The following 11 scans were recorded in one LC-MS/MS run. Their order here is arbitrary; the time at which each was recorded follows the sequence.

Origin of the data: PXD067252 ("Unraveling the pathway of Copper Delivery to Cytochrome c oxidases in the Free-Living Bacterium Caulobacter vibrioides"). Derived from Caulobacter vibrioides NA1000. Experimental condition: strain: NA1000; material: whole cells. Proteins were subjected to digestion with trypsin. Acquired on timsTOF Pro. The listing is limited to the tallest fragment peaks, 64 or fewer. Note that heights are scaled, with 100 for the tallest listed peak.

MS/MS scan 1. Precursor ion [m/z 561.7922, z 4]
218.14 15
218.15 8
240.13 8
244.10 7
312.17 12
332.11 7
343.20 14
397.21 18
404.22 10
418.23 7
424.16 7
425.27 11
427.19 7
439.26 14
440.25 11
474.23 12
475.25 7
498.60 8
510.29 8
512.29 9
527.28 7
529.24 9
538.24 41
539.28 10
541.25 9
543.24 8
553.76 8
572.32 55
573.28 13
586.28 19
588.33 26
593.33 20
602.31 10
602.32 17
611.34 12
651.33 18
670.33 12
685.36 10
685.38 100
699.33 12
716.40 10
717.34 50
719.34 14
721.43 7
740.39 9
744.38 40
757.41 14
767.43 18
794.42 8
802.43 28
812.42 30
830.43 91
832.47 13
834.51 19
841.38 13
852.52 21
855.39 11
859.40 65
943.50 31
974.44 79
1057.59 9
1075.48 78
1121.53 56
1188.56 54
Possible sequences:
1) LDKDTSGLILITDDGDFLHR (very strong, 99%)
Peaks accounted for: y2 = 312.17 | y3 = 425.27 | y4 = 572.32 | y6 = 744.38 | y7 = 859.40 | y8 = 974.44 | y9 = 1075.48 | y9++ = 538.24 | y10 = 1188.56 | y11++ = 651.33 | b5 = 573.28 | b7 = 717.34 | b8 = 830.43 | b9 = 943.50 | y5-NH3 = 670.33 | y7-H2O = 841.38 | y9-H2O++ = 529.24 | y10-NH3++ = 586.28 | b7-H2O = 699.33 | b8-H2O = 812.42 | a8 = 802.43 | TDD internal = 332.11
Likely also present: LKPIIDATFPLADAAK (3+), giving y2 = 218.15 | y4 = 404.22 | y5 = 475.25 | y6 = 588.33 | y7 = 685.38 | b8 = 852.52
Recorded at 40.4 min

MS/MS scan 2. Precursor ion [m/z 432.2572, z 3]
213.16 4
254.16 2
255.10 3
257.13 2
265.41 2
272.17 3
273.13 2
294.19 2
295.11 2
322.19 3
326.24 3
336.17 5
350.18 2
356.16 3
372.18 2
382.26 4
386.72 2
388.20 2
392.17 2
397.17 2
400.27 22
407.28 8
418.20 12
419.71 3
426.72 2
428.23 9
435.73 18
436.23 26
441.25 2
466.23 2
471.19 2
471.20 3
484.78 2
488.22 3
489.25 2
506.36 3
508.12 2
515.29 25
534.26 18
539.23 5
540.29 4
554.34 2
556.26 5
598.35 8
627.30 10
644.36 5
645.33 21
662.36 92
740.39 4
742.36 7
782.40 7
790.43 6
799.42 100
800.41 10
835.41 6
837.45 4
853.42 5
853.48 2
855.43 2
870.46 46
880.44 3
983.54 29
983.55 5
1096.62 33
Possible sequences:
1) VVLLAHFDRPK (very strong, 99%)
Peaks accounted for: y3 = 400.27 | y4 = 515.29 | y5 = 662.36 | y6 = 799.42 | y7 = 870.46 | y7++ = 435.73 | y8 = 983.55 | y9 = 1096.62 | y10++ = 598.35 | y5-H2O = 644.36 | y5-NH3 = 645.33 | y7-H2O++ = 426.72 | VL internal = 213.16 | RP internal = 254.16 | LAH internal = 322.19 | HFDR internal = 556.26
Recorded at 30.3 min

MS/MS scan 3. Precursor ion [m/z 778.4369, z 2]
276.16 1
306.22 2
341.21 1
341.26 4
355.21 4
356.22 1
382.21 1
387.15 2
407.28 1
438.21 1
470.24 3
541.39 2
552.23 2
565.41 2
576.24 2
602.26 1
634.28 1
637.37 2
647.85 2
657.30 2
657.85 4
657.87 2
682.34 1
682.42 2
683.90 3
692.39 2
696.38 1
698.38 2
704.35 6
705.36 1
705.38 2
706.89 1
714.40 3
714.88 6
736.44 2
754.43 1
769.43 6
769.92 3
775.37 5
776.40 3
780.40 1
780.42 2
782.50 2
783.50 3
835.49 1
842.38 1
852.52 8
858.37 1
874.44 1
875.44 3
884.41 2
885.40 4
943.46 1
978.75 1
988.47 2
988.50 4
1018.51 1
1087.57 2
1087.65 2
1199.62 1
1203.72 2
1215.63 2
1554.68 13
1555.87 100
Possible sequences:
1) KLVQVNVAPHDAHK (very strong, 99%)
Peaks accounted for: y3 = 355.21 | y4 = 470.24 | y6 = 704.35 | y7 = 775.37 | y8 = 874.44 | y9 = 988.50 | y10 = 1087.57 | y11 = 1215.63 | y12++ = 657.85 | y13++ = 714.40 | b3 = 341.26 | b6 = 682.42 | b8 = 852.52 | b13++ = 705.38 | b8-NH3 = 835.49 | b13-H2O++ = 696.38 | p-H2O++ = 769.43 | p-NH3++ = 769.92 | p = 1555.87 | NVAP internal = 382.21
Recorded at 19.9 min

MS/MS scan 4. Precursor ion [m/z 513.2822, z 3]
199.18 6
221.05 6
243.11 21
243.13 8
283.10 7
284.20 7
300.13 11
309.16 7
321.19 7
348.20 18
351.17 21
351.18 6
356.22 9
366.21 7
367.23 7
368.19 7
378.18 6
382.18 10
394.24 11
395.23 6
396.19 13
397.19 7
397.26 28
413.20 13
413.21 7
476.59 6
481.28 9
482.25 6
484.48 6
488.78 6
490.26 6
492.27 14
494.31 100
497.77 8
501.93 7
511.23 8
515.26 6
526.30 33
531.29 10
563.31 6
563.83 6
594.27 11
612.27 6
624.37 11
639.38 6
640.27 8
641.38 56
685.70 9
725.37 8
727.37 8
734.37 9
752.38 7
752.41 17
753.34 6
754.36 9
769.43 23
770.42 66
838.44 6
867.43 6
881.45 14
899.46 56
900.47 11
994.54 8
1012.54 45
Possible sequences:
1) NQGIILEEFPHLK (very strong, 99%)
Peaks accounted for: y3 = 397.26 | y4 = 494.31 | y5 = 641.38 | y5++ = 321.19 | y6 = 770.42 | y7 = 899.46 | y8 = 1012.54 | b2 = 243.11 | b3 = 300.13 | b4 = 413.21 | b5 = 526.30 | b6 = 639.38 | y6-H2O = 752.41 | y7-H2O = 881.45 | y8-H2O = 994.54 | y8-H2O++ = 497.77 | b3-NH3 = 283.10 | b4-NH3 = 396.19 | LE internal = 243.13 | PHL internal = 348.20 | EFPH internal = 511.23
Recorded at 38.9 min

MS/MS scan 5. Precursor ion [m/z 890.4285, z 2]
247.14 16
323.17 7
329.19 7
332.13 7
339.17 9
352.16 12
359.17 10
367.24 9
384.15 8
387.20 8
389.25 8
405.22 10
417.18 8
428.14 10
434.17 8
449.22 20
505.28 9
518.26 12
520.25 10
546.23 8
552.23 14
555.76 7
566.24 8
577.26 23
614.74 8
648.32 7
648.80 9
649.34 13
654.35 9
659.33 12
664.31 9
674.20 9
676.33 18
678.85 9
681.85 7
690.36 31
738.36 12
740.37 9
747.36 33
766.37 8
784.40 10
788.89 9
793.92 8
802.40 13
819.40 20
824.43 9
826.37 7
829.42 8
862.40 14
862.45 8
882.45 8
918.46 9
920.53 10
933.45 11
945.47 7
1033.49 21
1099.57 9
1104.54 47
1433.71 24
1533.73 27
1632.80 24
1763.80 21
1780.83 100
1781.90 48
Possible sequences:
1) FVASGDVADVEVADMVR (very strong, 99%)
Peaks accounted for: y4 = 520.25 | y6 = 690.36 | y7 = 819.40 | y8 = 918.46 | y9 = 1033.49 | y10 = 1104.54 | y15 = 1533.73 | y16 = 1632.80 | b2 = 247.14 | b4 = 405.22 | b6 = 577.26 | b7 = 676.33 | b8 = 747.36 | b9 = 862.40 | b4-H2O = 387.20 | VADM internal = 417.18
Recorded at 38.9 min

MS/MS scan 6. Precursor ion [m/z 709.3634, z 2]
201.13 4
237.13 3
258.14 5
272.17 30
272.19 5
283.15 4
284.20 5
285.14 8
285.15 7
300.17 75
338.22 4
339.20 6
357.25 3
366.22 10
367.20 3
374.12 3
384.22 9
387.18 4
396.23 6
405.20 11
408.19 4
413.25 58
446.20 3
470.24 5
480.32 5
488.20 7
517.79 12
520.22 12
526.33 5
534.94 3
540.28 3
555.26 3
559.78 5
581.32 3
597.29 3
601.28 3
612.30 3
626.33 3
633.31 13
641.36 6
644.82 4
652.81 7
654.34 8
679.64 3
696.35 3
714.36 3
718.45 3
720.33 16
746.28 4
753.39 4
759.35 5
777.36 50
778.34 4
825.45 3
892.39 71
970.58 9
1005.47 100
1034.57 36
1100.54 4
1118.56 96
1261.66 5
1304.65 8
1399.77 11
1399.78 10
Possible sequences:
1) LWLLDGSLDEEK (very strong, 99%)
Peaks accounted for: y3 = 405.20 | y4 = 520.22 | y5 = 633.31 | y6 = 720.33 | y7 = 777.36 | y8 = 892.39 | y9 = 1005.47 | y10 = 1118.56 | y10++ = 559.78 | y11 = 1304.65 | y11++ = 652.81 | b2 = 300.17 | b3 = 413.25 | b4 = 526.33 | b5 = 641.36 | y2-H2O = 258.14 | y3-H2O = 387.18 | y7-H2O = 759.35 | y10-H2O = 1100.54 | a2 = 272.17 | DEE internal = 374.12
Recorded at 43.1 min

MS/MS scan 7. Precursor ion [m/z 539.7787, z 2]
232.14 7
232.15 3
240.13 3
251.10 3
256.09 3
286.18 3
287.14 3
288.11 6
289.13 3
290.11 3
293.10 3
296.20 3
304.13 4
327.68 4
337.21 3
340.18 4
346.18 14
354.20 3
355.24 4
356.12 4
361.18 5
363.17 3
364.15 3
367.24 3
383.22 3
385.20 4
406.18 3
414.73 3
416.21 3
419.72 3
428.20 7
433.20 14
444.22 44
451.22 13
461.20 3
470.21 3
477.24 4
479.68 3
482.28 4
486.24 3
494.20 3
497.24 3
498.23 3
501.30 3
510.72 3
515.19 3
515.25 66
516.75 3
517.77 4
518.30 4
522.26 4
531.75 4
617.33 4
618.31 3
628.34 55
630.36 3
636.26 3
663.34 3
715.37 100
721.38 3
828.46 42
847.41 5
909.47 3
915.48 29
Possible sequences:
1) YSLSLAPDGR (very strong, 99%)
Peaks accounted for: y2 = 232.14 | y4 = 444.22 | y5 = 515.25 | y6 = 628.34 | y7 = 715.37 | y8 = 828.46 | y8++ = 414.73 | y9 = 915.48 | b2 = 251.10 | b4 = 451.22 | b8 = 847.41 | y5-H2O = 497.24 | y5-NH3 = 498.23 | b3-H2O = 346.18 | b4-H2O = 433.20 | b6-H2O = 617.33
Recorded at 31.8 min

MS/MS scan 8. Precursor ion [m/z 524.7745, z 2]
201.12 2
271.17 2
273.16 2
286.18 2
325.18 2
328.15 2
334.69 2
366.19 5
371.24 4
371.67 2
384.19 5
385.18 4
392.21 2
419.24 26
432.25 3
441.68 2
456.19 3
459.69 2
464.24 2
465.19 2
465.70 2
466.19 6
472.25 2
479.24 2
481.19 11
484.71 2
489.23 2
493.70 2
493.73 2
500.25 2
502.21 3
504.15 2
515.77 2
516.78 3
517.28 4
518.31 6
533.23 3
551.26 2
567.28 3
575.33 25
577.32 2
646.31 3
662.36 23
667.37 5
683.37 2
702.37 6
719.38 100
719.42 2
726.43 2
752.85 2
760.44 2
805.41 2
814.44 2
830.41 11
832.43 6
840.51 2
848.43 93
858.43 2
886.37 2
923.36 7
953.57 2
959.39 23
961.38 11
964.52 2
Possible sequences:
1) SLEGSGVMIR (very strong, 99%)
Peaks accounted for: y3 = 419.24 | y4 = 518.31 | y5 = 575.33 | y6 = 662.36 | y7 = 719.38 | y8 = 848.43 | b2 = 201.12 | y2-NH3 = 271.17 | y8-H2O = 830.41 | p-H2O++ = 515.77
Recorded at 28.2 min

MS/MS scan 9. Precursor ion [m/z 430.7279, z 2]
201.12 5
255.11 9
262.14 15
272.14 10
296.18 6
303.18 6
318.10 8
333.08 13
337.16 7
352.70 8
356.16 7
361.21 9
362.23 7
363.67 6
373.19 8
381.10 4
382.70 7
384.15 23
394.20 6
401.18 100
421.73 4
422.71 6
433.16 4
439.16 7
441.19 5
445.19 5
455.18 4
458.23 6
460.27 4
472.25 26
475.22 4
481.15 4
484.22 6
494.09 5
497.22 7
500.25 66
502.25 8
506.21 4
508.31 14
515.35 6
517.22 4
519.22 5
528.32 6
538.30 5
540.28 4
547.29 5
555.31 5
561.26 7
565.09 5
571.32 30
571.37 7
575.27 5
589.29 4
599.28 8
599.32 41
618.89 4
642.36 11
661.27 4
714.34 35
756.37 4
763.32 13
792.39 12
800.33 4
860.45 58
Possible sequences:
1) RDEVVDK (very strong, 98%)
Peaks accounted for: y2 = 262.14 | y3 = 361.21 | b2 = 272.14 | b3 = 401.18 | b4 = 500.25 | b5 = 599.32 | b6 = 714.34 | b2-NH3 = 255.11 | b3-NH3 = 384.15 | a3 = 373.19 | a4 = 472.25 | a5 = 571.32 | p-H2O++ = 421.73 | p = 860.45
Recorded at 10.6 min

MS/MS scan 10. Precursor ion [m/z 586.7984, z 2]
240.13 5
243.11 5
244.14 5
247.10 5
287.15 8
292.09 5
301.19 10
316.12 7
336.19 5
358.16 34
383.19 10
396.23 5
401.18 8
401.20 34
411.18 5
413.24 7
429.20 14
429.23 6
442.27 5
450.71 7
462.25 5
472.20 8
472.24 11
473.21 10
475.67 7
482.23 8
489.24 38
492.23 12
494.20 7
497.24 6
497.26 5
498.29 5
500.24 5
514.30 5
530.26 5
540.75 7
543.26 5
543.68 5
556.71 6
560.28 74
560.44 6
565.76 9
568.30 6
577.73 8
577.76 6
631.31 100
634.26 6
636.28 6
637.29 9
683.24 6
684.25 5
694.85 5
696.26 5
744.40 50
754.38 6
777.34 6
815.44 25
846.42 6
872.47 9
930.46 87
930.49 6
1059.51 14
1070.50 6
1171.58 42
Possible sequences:
1) IEDALAAEQGR (very strong, 99%)
Peaks accounted for: y4 = 489.24 | y5 = 560.28 | y6 = 631.31 | y7 = 744.40 | y8 = 815.44 | y9 = 930.46 | y10 = 1059.51 | y10++ = 530.26 | b3 = 358.16 | b4 = 429.20 | y5-NH3 = 543.26 | b4-H2O = 411.18 | a4 = 401.20 | EDA internal = 316.12
Recorded at 22.9 min

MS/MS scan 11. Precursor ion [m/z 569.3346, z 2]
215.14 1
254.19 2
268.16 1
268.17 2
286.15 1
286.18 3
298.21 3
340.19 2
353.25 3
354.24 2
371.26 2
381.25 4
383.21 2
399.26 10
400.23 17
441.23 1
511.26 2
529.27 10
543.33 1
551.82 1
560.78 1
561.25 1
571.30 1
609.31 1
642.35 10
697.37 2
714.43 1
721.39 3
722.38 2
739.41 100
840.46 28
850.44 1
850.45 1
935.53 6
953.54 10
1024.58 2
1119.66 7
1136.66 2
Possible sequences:
1) LALTPLEPQR (very strong, 99%)
Peaks accounted for: y3 = 400.23 | y4 = 529.27 | y5 = 642.35 | y6 = 739.41 | y7 = 840.46 | y8 = 953.54 | y9 = 1024.58 | b3 = 298.21 | b4 = 399.26 | y2-NH3 = 286.15 | y3-NH3 = 383.21 | y4-H2O = 511.26 | y6-H2O = 721.39 | y6-NH3 = 722.38 | y8-H2O = 935.53 | b4-H2O = 381.25 | a4 = 371.26 | LT internal = 215.14 | ALT-H2O internal = 268.17 | ALT internal = 286.18 | PLE internal = 340.19
Recorded at 35.0 min